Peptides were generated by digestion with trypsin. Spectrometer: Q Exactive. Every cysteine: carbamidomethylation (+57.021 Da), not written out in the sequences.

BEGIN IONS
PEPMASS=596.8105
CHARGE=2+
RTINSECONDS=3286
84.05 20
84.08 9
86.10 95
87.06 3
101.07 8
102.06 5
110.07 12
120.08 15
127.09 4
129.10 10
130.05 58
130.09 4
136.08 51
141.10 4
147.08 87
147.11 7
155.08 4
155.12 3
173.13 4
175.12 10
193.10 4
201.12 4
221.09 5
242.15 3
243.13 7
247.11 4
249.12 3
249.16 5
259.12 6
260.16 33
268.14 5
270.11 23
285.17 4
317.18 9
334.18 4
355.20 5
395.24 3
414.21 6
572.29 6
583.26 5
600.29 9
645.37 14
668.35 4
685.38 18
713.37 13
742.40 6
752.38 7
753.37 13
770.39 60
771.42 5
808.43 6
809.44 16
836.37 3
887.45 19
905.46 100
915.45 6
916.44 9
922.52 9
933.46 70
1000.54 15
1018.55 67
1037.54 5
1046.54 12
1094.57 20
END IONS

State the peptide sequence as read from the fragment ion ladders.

The precursor sits at m/z 596.8105 with charge 2+, so the neutral mass is 1191.606 Da.

b ions read from the N-terminal end; the starting point is a proton (1.007):
b2 285.17: +284.16 = a gap (could be Q + R, in either order)
b3 414.21: +129.04 = E
b4 600.29: +186.08 = W
b5 713.37: +113.08 = L/I
b6 770.39: +57.02 = G
b7 933.46: +163.07 = Y
b8 1046.54: +113.08 = L/I
MH+ minus water minus the last b ion: 128.06 = Q

Sequence with mass gaps: <gap 284.16>EWLGYLQ. Leu and Ile weigh the same, so both are written L.

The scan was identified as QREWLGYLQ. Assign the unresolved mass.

284.16 Da is QR, whose residues add up to 284.160.
The peptide's calculated mass is 1191.604 Da.

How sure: 0.99
Matched peaks: immonium E-H2O (84.05); immonium L/I (86.10); a1 (101.07); immonium E (102.06); y1-NH3 (130.05); immonium Y (136.08); y1 (147.08); GY-CO internal (193.10); GY internal (221.09); y2-H2O (242.15); y2-NH3 (243.13); y2 (260.16); b2-NH3 (268.14); b2 (285.17); LGY internal (334.18); b3 (414.21); a4 (572.29); b4-NH3 (583.26); b4 (600.29); a5 (685.38); b5 (713.37); a6 (742.40); b6-H2O (752.38); b6-NH3 (753.37); b6 (770.39); a7 (905.46); b7-H2O (915.45); b7-NH3 (916.44); b7 (933.46); a8 (1018.55); b8 (1046.54)